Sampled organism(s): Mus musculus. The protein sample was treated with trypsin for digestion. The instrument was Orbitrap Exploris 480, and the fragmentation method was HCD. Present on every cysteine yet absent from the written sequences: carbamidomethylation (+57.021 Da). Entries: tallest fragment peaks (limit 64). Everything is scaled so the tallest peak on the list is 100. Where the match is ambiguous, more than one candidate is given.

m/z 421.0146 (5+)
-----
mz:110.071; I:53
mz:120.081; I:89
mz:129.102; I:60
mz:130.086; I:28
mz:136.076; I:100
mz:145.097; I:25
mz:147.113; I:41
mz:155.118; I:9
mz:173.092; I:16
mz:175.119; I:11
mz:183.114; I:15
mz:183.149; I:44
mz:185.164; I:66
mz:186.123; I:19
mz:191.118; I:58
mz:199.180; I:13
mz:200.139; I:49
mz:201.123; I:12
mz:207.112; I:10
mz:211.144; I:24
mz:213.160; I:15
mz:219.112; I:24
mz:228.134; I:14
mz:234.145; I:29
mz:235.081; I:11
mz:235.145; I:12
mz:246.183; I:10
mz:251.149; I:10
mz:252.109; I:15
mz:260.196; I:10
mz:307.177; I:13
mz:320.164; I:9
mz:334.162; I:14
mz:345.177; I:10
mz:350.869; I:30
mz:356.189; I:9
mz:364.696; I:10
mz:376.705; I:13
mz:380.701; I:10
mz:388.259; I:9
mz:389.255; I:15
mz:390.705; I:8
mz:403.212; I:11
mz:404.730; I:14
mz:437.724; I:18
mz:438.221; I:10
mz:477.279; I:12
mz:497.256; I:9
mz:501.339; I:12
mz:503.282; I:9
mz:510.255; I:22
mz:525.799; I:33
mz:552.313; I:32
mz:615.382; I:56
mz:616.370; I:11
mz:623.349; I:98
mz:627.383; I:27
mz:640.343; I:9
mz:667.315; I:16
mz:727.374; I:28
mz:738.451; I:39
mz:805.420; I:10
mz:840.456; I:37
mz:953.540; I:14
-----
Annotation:
| m/z | ion |
|---|---|
| 147.113 | y1 +K |
| 234.145 | y2 +S |
| 510.255 | y4 +FE |
| 380.701 | y6(2+) +HL |
| 437.724 | y7(2+) +N |
| 173.092 | b2 +TA |
| 667.315 | b6 |
| 334.162 | b6(2+) |
| 390.705 | b7(2+) +L |
| 497.256 | b9(2+) +VN |
| 129.102 | y1-H2O |
| 130.086 | y1-NH3 |
| 345.177 | y3-H2O |
| 145.097 | a2 |
| 110.071 | Imm-H |
| 120.081 | Imm-F |
| 136.076 | Imm-Y |
Ranked matches:
1. TANKDHLVNAYNHLFESK - high
Chemical formula: C93H141N27O29; Calculated monoisotopic mass: 2100.0389 Da; Precursor error: -1.1 ppm; Intensity explained: 35%; Bonds covered: 9 of 17; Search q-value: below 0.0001; Source protein: Peptidyl-prolyl cis-trans isomerase FKBP3 (Fkbp3, Q62446); Precursor neutral mass: 2100.037 Da